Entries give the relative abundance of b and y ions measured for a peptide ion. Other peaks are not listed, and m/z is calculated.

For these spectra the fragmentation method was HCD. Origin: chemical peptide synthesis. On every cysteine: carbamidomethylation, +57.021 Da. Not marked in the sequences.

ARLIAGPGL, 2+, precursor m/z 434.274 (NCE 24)
(132.102,16) "y1"
(189.123,1) "y2"
(228.146,2) "b2"
(286.176,47) "y3"
(291.690,3) "b6++"
(340.216,5) "b7++"
(341.230,2) "b3"
(343.198,25) "y4"
(368.727,9) "b8++"
(414.235,10) "y5"
(454.314,21) "b4"
(525.351,35) "b5"
(527.319,1) "y6"
(582.372,100) "b6"
(640.403,1) "y7"
(679.425,1) "b7"
(736.446,52) "b8"
(796.504,1) "y8"

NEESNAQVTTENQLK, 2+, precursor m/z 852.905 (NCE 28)
(147.113,7) "y1"
(244.093,53) "b2"
(260.197,9) "y2"
(373.135,36) "b3"
(388.255,5) "y3"
(460.167,13) "b4"
(502.298,21) "y4"
(530.785,1) "y9++"
(574.210,5) "b5"
(623.325,1) "y11++"
(631.341,15) "y5"
(645.247,28) "b6"
(666.841,1) "y12++"
(731.363,2) "y13++"
(732.389,31) "y6"
(773.306,8) "b7"
(795.884,1) "y14++"
(833.436,100) "y7"
(872.374,10) "b8"
(932.505,62) "y8"
(973.422,2) "b9"
(1060.563,46) "y9"
(1074.470,1) "b10"
(1131.600,32) "y10"
(1245.643,21) "y11"
(1332.675,33) "y12"
(1461.718,13) "y13"

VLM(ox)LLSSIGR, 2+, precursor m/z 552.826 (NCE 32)
(175.119,14) "y1"
(213.160,34) "b2"
(232.140,8) "y2"
(345.224,7) "y3"
(360.195,44) "b3"
(432.257,21) "y4"
(446.750,15) "y8++"
(473.279,15) "b4"
(503.292,11) "y9++"
(519.289,92) "y5"
(586.363,5) "b5"
(632.373,91) "y6"
(745.457,100) "y7"
(892.492,61) "y8"
(1005.576,3) "y9"

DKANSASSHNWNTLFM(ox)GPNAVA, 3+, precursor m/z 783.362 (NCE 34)
(189.123,72) "y2"
(244.129,54) "b2"
(260.160,6) "y3"
(315.166,40) "b3"
(429.209,19) "b4"
(449.704,23) "b9++"
(506.726,60) "b10++"
(516.241,11) "b5"
(528.278,7) "y6"
(587.278,13) "b6"
(599.765,31) "b11++"
(656.787,36) "b12++"
(674.310,14) "b7"
(675.313,7) "y7"
(707.311,70) "b13++"
(761.342,8) "b8"
(763.853,100) "b14++"
(837.387,81) "b15++"
(837.888,55) "y15++"
(898.401,26) "b9"
(910.905,43) "b16++"
(939.415,28) "b17++"
(1012.444,15) "b10"
(1036.513,8) "y10"
(1044.963,12) "b19++"
(1080.482,20) "b20++"

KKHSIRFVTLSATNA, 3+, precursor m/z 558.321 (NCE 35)
(129.102,100) "b2++"
(204.098,27) "y2"
(257.197,15) "b2"
(305.146,5) "y3"
(394.256,3) "b3"
(449.275,3) "b7++"
(498.809,9) "b8++"
(549.333,24) "b9++"
(594.372,2) "b5"
(605.875,46) "b10++"
(649.391,52) "b11++"
(684.909,49) "b12++"
(735.433,17) "b13++"
(792.454,4) "b14++"
(996.610,2) "b8"
(1210.742,1) "b10"

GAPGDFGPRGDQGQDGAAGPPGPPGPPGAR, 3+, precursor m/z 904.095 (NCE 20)
(175.119,5) "y1"
(374.709,7) "y8++"
(497.283,3) "y5"
(500.272,100) "y11++"
(528.783,33) "y12++"
(564.301,9) "y13++"
(628.331,4) "y15++"
(728.316,10) "b15++"
(748.410,10) "y8"
(749.873,3) "y17++"
(778.384,4) "y18++"
(792.345,18) "b17++"
(805.432,4) "y9"
(827.864,16) "b18++"
(842.414,5) "y19++"
(855.411,10) "b9"
(856.375,27) "b19++"
(902.484,25) "y10"
(981.938,8) "b22++"
(999.537,31) "y11"
(1027.459,6) "b11"
(1056.558,36) "y12"
(1083.525,6) "y24++"
(1127.596,16) "y13"
(1155.518,3) "b12"
(1157.060,8) "y25++"
(1214.573,4) "y26++"
(1291.610,5) "y28++"
(1370.681,5) "y16"
(1654.720,8) "b18"
(1711.742,13) "b19"

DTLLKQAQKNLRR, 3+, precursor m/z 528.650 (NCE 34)
(175.119,32) "y1"
(217.082,30) "b2"
(222.656,1) "y3++"
(279.677,1) "y4++"
(330.166,15) "b3"
(331.220,1) "y2"
(343.725,2) "y5++"
(407.754,2) "y6++"
(443.272,16) "y7++"
(444.304,1) "y3"
(507.302,55) "y8++"
(558.347,2) "y4"
(571.345,100) "b5"
(571.349,100) "y9++"
(627.891,85) "y10++"
(684.433,36) "y11++"
(699.404,1) "b6"
(705.415,1) "b12++"
(734.957,1) "y12++"
(1013.596,1) "y8"

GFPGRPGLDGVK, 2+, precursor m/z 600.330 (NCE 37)
(147.113,100) "y1"
(205.097,13) "b2"
(246.181,8) "y2"
(303.203,40) "y3"
(343.198,1) "y7++"
(418.230,7) "y4"
(498.285,98) "y10++"
(515.273,19) "b5"
(571.819,6) "y11++"
(588.335,2) "y6"
(669.347,2) "b7"
(685.388,22) "y7"
(782.431,4) "b8"
(841.489,2) "y8"
(897.458,47) "b9"
(954.479,39) "b10"
(995.563,81) "y10"
(1053.548,9) "b11"

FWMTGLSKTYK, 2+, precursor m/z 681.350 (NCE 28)
(147.113,8) "y1"
(310.176,5) "y2"
(334.155,98) "b2"
(411.224,6) "y3"
(449.256,2) "y8++"
(465.195,8) "b3"
(514.776,16) "y9++"
(539.319,4) "y4"
(566.243,5) "b4"
(607.816,27) "y10++"
(623.265,1) "b5"
(626.351,13) "y5"
(736.349,2) "b6"
(739.435,7) "y6"
(796.456,34) "y7"
(823.381,1) "b7"
(897.504,64) "y8"
(951.476,1) "b8"
(1028.544,100) "y9"
(1052.523,3) "b9"
(1214.624,4) "y10"
(1215.587,5) "b10"

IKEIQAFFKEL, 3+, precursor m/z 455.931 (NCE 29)
(132.102,14) "y1"
(242.186,17) "b2"
(261.145,6) "y2"
(268.658,7) "y4++"
(306.689,16) "b5++"
(342.192,25) "y5++"
(371.229,41) "b3"
(389.239,69) "y3"
(484.313,15) "b4"
(536.308,100) "y4"
(612.372,17) "b5"
(617.845,6) "b10++"
(626.850,27) "y10++"
(683.376,62) "y5"
(754.413,39) "y6"
(830.477,2) "b7"
(882.472,2) "y7"
(977.545,2) "b8"
(995.556,3) "y8"
(1124.599,1) "y9"